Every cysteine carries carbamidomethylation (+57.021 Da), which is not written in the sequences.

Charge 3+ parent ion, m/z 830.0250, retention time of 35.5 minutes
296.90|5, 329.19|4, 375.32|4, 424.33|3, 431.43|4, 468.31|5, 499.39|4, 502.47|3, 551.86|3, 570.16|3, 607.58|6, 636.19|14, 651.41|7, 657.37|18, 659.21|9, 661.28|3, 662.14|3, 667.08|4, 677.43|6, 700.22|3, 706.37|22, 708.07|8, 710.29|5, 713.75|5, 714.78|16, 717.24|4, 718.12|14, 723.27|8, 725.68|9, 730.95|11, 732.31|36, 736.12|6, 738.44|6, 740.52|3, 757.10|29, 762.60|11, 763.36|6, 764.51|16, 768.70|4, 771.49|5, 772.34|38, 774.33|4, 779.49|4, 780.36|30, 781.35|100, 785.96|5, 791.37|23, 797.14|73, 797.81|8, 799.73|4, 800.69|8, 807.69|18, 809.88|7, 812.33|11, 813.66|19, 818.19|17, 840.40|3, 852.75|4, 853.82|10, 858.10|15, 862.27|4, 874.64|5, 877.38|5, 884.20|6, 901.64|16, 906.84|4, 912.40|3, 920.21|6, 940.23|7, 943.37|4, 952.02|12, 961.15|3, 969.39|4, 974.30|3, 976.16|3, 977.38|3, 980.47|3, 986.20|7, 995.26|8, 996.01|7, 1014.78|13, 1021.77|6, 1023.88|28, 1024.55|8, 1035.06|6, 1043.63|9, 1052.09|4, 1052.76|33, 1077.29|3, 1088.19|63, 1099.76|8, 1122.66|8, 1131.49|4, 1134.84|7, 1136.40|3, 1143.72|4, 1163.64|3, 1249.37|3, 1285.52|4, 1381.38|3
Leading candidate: ALEAGGSTSAMTPDS[Phospho]PPT[Phospho]PTQRR
P(correct): 85%
Other candidates: ALEAGGSTSAMT[Phospho]PDSPPT[Phospho]PTQRR (prob. 5%)
Elemental formula: C95H160N30O42P2S
Precursor mass error: +1.2 ppm
Share of listed intensity explained: 33%
Cleavages seen: 10 of 22
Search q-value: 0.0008
Organism: Mus musculus
Stretches of unproven order: A1-E3, A10-M11, P13-T18, P19-R23
Peaks accounted for (best match): 499.39: b6, 636.19: b14-H2O++, 657.37: y5, 706.37: y11++, 725.68: y20+++, 740.52: y6-H3PO4, 757.10: y12++, 774.33: b9, 797.14: parent-H3PO4+++, 858.10: y14++, 901.64: y15++, 952.02: y16++, 1023.88: y18++, 1043.63: y19-H2O++, 1052.76: y19++, 1088.19: y20++

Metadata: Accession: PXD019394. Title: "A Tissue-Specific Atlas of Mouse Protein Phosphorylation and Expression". Origin (species): Mus musculus. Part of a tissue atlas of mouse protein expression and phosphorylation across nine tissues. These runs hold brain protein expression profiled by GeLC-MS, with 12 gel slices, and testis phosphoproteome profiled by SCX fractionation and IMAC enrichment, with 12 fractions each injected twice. The sample: run type: fraction series; material: testis; extract: phosphopeptides, SCX-IMAC enrichment; fraction: 5. Proteins were cut into peptides with trypsin. Instrument: LTQ Orbitrap, CID. Fragment m/z values are accurate only to about 0.5.